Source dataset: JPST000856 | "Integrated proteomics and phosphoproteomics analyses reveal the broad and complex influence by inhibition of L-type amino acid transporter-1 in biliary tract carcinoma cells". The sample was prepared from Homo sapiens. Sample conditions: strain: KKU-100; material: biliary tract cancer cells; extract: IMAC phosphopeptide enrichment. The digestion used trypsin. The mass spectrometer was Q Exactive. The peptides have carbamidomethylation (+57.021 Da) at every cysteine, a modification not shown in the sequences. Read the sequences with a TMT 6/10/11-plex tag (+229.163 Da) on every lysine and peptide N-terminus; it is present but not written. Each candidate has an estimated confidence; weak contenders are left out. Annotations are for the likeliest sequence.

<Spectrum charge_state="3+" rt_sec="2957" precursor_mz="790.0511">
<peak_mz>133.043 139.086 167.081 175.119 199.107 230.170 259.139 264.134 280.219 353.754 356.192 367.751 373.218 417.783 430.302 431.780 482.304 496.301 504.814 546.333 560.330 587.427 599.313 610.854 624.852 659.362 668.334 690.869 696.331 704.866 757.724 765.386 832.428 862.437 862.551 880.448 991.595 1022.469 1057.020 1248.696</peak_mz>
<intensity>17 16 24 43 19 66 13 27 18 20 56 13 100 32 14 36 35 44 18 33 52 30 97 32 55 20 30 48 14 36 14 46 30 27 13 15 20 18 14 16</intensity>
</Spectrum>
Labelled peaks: imm(C(cam)) 133.04, y1 175.12, int. PT 199.11, whole tag 230.17, y2-NH3 259.14, y3-NH3 356.19, b2++ 367.75, y3 373.22, b3++ 431.78, b4++ 496.30, b5++ 560.33, b1 587.43, y5 599.31, b6++ 624.85, y6-H3PO4 668.33, b7++ 704.87, y7-H3PO4 765.39, y8-H3PO4 862.44, b3 862.55, b4 991.60, y9-H3PO4 1022.47, b6 1248.70
Matches:
#1 KFQEQECPPS[Phospho]PEPTR: 0.99
Modified residues: phosphorylation on S10; Monoisotopic mass: 2367.1336 Da; Precursor error: -0.9 ppm; Matched intensity: 67%; Organism: Homo sapiens; Measured neutral mass: 2367.131 Da; Order not fixed by the main ion series: P8-S10, P11-E12, P13-T14